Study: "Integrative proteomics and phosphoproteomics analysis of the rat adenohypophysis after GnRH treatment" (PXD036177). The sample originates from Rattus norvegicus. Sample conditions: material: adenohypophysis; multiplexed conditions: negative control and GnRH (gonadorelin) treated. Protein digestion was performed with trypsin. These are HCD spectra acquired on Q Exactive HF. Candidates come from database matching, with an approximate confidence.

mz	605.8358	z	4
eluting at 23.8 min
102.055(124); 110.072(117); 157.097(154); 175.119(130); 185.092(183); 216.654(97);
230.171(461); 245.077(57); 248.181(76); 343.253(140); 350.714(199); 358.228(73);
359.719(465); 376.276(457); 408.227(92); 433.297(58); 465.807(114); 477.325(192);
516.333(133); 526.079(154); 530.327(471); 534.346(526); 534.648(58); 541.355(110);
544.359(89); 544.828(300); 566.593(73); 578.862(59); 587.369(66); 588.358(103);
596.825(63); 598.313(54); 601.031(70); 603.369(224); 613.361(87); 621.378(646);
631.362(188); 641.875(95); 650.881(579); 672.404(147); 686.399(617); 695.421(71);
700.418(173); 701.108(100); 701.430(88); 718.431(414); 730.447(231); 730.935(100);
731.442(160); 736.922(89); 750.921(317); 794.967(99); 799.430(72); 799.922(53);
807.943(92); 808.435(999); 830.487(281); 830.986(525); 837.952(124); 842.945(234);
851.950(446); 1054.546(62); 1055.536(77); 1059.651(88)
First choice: (tmt)-LK(tmt)TEEPSGAEDSPSGTK(tmt) (99%)
Precursor error: +3.7 ppm | Intensity explained: 68% | Bonds covered: 12 of 16 | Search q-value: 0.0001 | Precursor neutral mass: 2419.314 Da | Order not fixed by the main ion series: K2-E4, P6-G8
Ion assignments: 102.055: imm. E, 157.097: int(PS-CO), 185.092: int(PS), 230.171: whole tag, 245.077: int(ED), 343.253: b1, 350.714: y5-H2O 2+, 359.719: y5 2+, 376.276: y1, 465.807: b4 2+, 477.325: y2, 516.333: y3-H2O, 530.327: b5 2+, 534.346: y3, 588.358: int(K(tmt)TE), 603.369: y4-H2O, 613.361: b7-H2O 2+, 621.378: y4, 641.875: b8-H2O 2+, 650.881: b8 2+, 686.399: b9 2+, 700.418: y5-H2O, 718.431: y5, 750.921: b10 2+, 799.430: b11-H2O 2+, 799.922: b11-NH3 2+, 808.435: b11 2+, 842.945: b12-H2O 2+, 851.950: b12 2+, 1059.651: b5